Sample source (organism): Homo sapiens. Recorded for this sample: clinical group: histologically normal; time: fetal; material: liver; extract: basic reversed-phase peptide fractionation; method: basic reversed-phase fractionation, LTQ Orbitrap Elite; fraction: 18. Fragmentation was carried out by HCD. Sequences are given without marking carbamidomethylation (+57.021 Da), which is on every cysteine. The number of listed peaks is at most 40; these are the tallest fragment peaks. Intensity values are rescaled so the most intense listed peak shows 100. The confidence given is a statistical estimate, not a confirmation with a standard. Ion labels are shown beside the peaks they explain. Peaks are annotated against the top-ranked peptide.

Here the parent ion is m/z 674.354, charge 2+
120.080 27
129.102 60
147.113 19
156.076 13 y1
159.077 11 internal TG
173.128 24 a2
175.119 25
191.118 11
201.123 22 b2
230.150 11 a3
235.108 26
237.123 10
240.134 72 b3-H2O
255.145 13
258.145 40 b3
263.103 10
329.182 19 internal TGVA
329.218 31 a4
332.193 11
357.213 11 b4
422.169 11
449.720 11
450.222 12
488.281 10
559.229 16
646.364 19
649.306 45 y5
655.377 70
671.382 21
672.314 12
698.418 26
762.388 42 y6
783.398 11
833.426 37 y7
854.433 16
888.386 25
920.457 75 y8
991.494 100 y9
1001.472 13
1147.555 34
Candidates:
- VTGVASALSSRYH (confidence 0.99)
PTMs: none | Calculated monoisotopic mass: 1346.6943 Da | Share of listed intensity explained: 52% | Bonds covered: 8 of 12 | Protein match: Hemoglobin subunit gamma-2 (HBG2, P69892) | Residues whose order the peaks leave open: V1-T2, S9-Y12